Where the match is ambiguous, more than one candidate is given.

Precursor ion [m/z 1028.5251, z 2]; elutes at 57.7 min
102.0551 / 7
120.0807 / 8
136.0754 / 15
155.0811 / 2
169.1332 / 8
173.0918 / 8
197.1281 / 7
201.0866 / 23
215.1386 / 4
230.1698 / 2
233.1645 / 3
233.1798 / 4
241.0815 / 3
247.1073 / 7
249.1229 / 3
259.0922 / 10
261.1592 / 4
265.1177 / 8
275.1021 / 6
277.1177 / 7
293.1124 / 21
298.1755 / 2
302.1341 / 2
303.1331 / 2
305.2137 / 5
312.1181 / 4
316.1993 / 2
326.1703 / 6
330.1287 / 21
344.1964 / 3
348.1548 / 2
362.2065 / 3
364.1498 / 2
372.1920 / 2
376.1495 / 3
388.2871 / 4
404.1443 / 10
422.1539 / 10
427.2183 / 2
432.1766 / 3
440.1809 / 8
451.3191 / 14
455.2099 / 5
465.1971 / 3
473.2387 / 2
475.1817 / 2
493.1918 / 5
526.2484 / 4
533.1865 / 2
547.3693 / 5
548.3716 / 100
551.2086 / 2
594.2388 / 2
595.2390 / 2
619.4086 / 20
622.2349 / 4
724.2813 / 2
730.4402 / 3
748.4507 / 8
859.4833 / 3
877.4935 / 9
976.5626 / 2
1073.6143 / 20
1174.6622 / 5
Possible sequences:
#1 AEEYEFLTPVEEAPK(tmtpro) | 0.99
Modified residues: a TMTpro tag on K15; Formula: C88[13C]7H143N17[15N]2O31; Monoisotopic mass: 2055.0373 Da; Error: -0.8 ppm; Explained intensity: 89%; Bonds covered: 12 of 14; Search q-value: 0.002; Source protein: Rho GDP-dissociation inhibitor 1 (ARHGDIA, P52565); Protein positions: 153-167; Taxon: Homo sapiens; Order not shown by the fragments: A1-E2, F6-L7
Labelled peaks: 451.32 is y1 +K(tmtpro) | 548.37 is y2 +P | 619.41 is y3 +A | 748.45 is y4 +E | 877.49 is y5 +E | 976.56 is y6 +V | 1073.61 is y7 +P | 1174.66 is y8 +T | 201.09 is b2 +AE | 330.13 is b3 +E | 493.19 is b4 +Y | 622.23 is b5 +E | 730.44 is y4-H2O | 859.48 is y5-H2O | 312.12 is b3-H2O | 475.18 is b4-H2O | 173.09 is a2 | 302.13 is a3 | 465.20 is a4 | 594.24 is a5 | 169.13 is internal-PV-CO | 197.13 is internal-PV | 215.14 is internal-LT | 233.16 is internal-FL-CO | 241.08 is internal-EE-H2O | 249.12 is internal-EF-CO | 259.09 is internal-EE | 261.16 is internal-FL | 265.12 is internal-EY-CO | 275.10 is internal-EY-H2O | 277.12 is internal-EF | 293.11 is internal-EY | 298.18 is internal-TPV | 326.17 is internal-PVE | 344.20 is internal-FLT-H2O | 362.21 is internal-FLT | 404.14 is internal-EEY-H2O | 422.15 is internal-EEY | 427.22 is internal-TPVE | 440.18 is internal-YEF | 455.21 is internal-PVEE | 526.25 is internal-PVEEA | 102.06 is E immonium | 120.08 is F immonium | 136.08 is Y immonium | 305.21 is whole tag

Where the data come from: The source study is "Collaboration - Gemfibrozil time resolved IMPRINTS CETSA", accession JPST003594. The sample was obtained from Homo sapiens. The protease used was trypsin. Instrument used: Q Exactive. Fragmentation used: HCD.